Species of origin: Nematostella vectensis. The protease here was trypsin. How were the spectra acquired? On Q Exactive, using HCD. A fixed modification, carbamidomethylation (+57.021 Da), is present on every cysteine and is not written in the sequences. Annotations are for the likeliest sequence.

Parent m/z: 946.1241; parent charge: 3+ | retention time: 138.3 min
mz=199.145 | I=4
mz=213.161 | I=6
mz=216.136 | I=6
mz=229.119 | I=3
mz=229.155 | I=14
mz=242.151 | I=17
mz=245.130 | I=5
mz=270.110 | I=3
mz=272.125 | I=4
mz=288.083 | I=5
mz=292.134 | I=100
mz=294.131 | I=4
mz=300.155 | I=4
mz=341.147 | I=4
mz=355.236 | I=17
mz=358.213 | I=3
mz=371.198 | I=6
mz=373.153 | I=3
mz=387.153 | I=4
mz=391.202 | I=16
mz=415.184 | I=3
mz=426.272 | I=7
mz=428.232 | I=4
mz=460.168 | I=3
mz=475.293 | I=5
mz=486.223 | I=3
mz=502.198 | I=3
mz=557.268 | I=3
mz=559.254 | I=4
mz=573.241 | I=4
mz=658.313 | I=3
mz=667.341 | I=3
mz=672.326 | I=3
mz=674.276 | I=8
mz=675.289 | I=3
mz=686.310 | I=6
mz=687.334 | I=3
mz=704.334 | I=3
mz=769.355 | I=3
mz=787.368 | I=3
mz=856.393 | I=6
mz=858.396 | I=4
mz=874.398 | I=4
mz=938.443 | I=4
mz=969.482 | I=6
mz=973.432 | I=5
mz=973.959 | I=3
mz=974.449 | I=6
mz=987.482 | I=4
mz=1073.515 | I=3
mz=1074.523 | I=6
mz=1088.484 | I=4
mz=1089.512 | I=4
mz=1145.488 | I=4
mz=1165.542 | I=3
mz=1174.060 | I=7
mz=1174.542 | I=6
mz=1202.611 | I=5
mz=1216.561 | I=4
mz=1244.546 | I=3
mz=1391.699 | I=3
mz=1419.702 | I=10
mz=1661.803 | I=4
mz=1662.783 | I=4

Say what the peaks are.
int(VV) = 199.15; int(VL) = 213.16; int(SK) = 216.14; int(LD) = 229.12; int(PGD) = 270.11; int(DGV) = 272.13; int(DDG) = 288.08; y(2) = 292.13; int(DAL) = 300.16; int(PGDA) = 341.15; int(WGE) = 373.15; int(DDGV) = 387.15; y(3) = 391.20; int(DALD) = 415.18; int(LSKP) = 426.27; b(4) = 428.23; int(WGEE) = 502.20; b(5) = 557.27; int(PGDAFA) = 559.25; b(6) = 686.31; b(7)-H2O = 769.36; b(7) = 787.37; b(8)-H2O = 856.39; b(8) = 874.40; b(18)++ = 938.44; b(9)-H2O = 969.48; b(19)++ = 973.96; b(9) = 987.48; b(10) = 1074.52; b(23)-NH3++ = 1165.54; b(23)++ = 1174.06; b(11) = 1202.61

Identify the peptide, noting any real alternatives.
IAWGEETSLSKPGDAFADALDDGVVLC 98%

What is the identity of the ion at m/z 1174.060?
m/z 1174.060: b(23)++, the first 23 residues (IAWGEETSLSKPGDAFADALDDG), charge 2+.

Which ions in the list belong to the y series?
y2 and y3.